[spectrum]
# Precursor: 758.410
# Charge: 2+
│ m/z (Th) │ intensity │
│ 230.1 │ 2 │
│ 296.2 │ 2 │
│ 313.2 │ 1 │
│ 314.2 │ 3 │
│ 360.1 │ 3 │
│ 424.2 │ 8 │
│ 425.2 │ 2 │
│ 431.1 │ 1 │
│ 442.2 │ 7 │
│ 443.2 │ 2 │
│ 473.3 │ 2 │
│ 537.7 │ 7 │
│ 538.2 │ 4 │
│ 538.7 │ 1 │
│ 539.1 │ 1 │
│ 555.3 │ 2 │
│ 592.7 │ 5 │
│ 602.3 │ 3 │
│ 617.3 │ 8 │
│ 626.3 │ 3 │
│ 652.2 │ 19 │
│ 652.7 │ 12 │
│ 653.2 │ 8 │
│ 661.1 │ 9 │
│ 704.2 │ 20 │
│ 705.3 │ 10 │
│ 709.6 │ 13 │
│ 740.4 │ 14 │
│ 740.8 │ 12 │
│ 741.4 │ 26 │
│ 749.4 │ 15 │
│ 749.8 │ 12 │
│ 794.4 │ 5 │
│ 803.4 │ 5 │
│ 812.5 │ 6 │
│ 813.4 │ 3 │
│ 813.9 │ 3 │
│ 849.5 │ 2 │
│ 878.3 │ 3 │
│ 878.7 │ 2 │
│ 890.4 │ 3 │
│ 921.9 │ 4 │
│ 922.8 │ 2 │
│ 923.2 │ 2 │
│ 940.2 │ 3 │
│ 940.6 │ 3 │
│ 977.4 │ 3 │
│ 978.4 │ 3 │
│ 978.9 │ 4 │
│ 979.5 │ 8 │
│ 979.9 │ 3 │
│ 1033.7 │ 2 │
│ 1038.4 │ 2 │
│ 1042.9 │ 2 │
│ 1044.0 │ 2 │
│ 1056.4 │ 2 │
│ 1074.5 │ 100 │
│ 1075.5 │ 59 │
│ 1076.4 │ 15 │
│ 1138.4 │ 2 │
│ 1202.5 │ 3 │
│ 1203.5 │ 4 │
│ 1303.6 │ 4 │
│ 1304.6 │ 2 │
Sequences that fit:
#1 VAAAELANAKSVESR [0.35]
#2 VAAALEANAKSVESR [0.15]
The peaks leave doubt about the order of one residue pair.
Measured neutral mass: 1514.805 Da
Peaks accounted for for the first candidate:
890.4	y8
1074.5	y10
537.7	y10^2
1203.5	y11
602.3	y11^2
313.2	b4
442.2	b5
555.3	b6
626.3	b7
740.4	b8
424.2	b5-H2O
794.4	b9-NH3
749.4	prec-H2O^2
443.2	b5 13C
1075.5	y10 13C

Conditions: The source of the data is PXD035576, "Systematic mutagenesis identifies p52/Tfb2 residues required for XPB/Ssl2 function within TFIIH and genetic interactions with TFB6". Sample origin: Saccharomyces cerevisiae. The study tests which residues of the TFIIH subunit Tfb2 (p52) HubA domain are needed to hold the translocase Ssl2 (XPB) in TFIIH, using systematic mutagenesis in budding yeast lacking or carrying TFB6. Recorded for this sample: material: Rad3-protein A immunoprecipitate (TFIIH) from whole-cell extract; medium: CSM minus leucine; extract: IgG pull-down, TEV elution, trypsin digest. Protease: trypsin. Run on Orbitrap Eclipse. MS2 resolution: low (0.5 m/z tolerance).